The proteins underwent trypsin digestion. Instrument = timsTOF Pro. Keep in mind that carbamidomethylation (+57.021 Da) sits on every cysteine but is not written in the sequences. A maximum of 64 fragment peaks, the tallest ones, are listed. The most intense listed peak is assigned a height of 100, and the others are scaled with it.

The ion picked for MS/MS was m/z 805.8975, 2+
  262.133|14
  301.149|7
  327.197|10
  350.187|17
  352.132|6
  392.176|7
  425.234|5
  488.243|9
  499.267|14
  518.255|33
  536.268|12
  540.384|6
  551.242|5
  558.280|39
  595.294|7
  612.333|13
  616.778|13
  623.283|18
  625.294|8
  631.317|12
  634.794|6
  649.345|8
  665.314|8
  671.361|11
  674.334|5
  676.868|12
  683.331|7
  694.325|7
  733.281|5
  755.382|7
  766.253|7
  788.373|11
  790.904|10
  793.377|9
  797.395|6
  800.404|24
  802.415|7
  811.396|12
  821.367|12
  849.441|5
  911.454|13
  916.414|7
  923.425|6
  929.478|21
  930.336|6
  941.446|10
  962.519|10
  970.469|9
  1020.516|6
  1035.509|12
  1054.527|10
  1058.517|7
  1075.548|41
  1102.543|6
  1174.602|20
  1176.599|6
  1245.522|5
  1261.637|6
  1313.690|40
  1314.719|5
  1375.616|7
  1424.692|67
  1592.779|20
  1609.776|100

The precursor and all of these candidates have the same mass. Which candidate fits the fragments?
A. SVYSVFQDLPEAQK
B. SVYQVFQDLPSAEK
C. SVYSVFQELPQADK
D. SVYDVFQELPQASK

It is C, SVYSVFQELPQADK.

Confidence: very high
Peak annotations:
262.133 y2
518.255 b5-18
536.268 b5
558.280 y5
631.317 y11^2
665.314 b6-18
671.361 y6
683.331 b6
793.377 b7-18
797.395 p-17^2
800.404 y7
811.396 b7
911.454 y8-17
923.425 b8-17
1035.509 b9-18
1058.517 y9-17
1075.548 y9
1174.602 y10
1261.637 y11
1424.692 y12